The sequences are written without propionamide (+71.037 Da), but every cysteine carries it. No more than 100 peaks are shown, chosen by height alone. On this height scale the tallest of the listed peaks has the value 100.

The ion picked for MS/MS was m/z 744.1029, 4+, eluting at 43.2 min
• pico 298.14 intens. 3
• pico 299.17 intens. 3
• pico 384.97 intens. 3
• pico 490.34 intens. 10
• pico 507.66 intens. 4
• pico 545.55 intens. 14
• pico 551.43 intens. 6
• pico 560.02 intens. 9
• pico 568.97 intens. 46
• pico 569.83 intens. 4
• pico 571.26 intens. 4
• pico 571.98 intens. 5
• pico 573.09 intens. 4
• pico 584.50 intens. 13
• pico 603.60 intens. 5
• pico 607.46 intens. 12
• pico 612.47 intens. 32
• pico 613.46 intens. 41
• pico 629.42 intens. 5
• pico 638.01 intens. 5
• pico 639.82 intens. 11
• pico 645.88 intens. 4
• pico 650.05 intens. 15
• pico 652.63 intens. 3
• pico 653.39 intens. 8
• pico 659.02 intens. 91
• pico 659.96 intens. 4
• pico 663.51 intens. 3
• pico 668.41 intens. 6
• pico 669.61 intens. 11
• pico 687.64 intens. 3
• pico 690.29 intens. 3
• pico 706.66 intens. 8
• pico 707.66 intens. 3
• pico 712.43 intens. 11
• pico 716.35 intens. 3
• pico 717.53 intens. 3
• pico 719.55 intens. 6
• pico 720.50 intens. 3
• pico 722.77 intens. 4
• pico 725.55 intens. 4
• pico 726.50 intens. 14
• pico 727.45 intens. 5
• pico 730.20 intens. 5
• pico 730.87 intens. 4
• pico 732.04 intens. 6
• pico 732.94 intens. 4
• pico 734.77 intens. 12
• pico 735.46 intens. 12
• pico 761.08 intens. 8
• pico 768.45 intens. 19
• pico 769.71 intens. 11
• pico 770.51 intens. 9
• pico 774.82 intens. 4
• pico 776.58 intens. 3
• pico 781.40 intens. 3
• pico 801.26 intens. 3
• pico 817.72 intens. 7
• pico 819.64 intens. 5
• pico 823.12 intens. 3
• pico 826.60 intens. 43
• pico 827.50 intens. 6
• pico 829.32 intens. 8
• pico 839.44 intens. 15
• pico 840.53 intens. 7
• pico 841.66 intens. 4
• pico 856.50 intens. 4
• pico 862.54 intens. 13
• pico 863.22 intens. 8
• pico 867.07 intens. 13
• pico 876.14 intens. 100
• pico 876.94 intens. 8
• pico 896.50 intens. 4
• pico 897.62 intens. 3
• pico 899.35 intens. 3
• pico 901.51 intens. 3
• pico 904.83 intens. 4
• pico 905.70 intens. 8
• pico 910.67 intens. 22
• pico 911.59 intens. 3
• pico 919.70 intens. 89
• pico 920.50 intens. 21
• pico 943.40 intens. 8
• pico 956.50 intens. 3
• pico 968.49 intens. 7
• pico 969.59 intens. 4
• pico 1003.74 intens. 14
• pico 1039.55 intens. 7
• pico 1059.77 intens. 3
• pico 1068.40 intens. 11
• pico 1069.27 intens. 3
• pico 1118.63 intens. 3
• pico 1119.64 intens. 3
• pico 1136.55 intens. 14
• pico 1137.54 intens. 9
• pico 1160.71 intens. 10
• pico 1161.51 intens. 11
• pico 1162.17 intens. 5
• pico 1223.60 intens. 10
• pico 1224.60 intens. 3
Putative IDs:
#1 LRDEDTKEESAYTLVSPAEADYTQNK (confidence 99%)
Modifications: none
Chemical formula: C126H197N33O50
Calculated mass: 2972.3887 Da
Error: -2.1 ppm
Explained intensity: 53%
Interpreted peaks: y4+ (490.34), y5+ (653.39), y6+ (768.45), y7+ (839.44), y8+ (968.49), y9+ (1039.55), y10+ (1136.55), y10++ (568.97), y11+ (1223.60), y11++ (612.47), b5+ (629.42), b14++ (826.60), b15++ (876.14), b15+++ (584.50), b16++ (919.70), b16+++ (613.46), b18++ (1003.74), b18+++ (669.61), b19++ (1068.40), b21++ (1161.51), b23+++ (862.54), b15-H2O++ (867.07), b16-H2O++ (910.67), b6-H2O+ or b19+++ (712.43), y10+ isotope (1137.54), y11+ isotope (1224.60)

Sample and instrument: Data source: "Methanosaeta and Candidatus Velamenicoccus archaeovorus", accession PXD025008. Sample conditions: run type: fraction series; organism: Methanosaeta and Candidatus Velamenicoccus archaeovorus (enrichment culture); material: cells; medium: methanogenic medium with limonene as carbon source; fraction: gel slice 10. The enzyme used for digestion was trypsin. MS2 spectra: CID, acquired on LTQ Orbitrap Velos. Fragment tolerance: 0.5 m/z.